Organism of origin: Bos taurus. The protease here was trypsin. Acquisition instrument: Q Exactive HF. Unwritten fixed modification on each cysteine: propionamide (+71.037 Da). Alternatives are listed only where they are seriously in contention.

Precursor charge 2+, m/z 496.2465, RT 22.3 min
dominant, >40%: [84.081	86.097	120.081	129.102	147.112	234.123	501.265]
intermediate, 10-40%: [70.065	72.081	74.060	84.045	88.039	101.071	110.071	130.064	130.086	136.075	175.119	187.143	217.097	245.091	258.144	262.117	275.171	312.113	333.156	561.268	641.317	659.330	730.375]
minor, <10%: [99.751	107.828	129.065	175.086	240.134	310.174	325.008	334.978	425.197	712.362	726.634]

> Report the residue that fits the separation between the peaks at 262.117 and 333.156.
The gap comes to 71.039. The residue that fits is alanine (A), residue mass 71.037.

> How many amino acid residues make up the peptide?
9 residues long.

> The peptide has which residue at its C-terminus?
Lysine (K).

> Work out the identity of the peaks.
y1 at 147.112, y2 at 275.171, y4 at 501.265, y6 at 659.330, y7 at 730.375, b2 at 262.117, b3 at 333.156, y1-H2O at 129.102, y1-NH3 at 130.086, y2-NH3 at 258.144, y6-H2O at 641.317, y7-H2O at 712.362, b2-NH3 at 245.091, a2 at 234.123, AG internal at 129.065, P immonium at 70.065, T immonium at 74.060, E-H2O immonium at 84.045, K-NH3 immonium at 84.081, Q immonium at 101.071, F immonium at 120.081

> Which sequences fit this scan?
#1 NFAGTPEQK (confidence 99%)

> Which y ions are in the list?
y1, y2, y4, y6 and y7.

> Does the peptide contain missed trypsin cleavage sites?
No.